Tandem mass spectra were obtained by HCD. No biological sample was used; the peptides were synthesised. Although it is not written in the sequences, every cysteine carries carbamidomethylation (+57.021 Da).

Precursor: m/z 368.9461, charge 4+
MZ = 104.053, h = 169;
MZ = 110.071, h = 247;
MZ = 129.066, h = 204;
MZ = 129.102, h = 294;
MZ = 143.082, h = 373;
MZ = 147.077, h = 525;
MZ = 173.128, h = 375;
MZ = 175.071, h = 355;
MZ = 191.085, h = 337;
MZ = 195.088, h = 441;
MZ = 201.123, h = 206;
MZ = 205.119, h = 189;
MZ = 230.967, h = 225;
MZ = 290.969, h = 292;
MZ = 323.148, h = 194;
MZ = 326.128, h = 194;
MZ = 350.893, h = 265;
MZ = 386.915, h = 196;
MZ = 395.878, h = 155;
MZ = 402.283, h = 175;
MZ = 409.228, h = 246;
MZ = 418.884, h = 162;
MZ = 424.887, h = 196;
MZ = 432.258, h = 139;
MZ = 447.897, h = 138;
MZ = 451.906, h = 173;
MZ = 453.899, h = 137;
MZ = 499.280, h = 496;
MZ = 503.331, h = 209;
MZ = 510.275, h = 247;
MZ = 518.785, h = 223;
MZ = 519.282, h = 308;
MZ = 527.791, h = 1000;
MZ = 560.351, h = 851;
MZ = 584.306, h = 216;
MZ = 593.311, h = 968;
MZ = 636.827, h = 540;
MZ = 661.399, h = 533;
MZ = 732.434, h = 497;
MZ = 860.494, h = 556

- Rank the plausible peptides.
  LSSMGHQATGTVRK (99%)

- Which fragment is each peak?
  104.053	imm(M)
110.071	imm(H)
129.102	y(1)-H2O
147.077	int SS-CO
173.128	a(2)
175.071	int SS
195.088	int GH
201.123	b(2)
323.148	int GHQ
326.128	int MGH
395.878	y(11)+++
402.283	y(3)
424.887	y(12)+++
453.899	y(13)+++
499.280	y(9)++
503.331	y(4)
518.785	y(10)-H2O++
519.282	y(10)-NH3++
527.791	y(10)++
560.351	y(5)
584.306	y(11)-H2O++
593.311	y(11)++
636.827	y(12)++
661.399	y(6)
732.434	y(7)
860.494	y(8)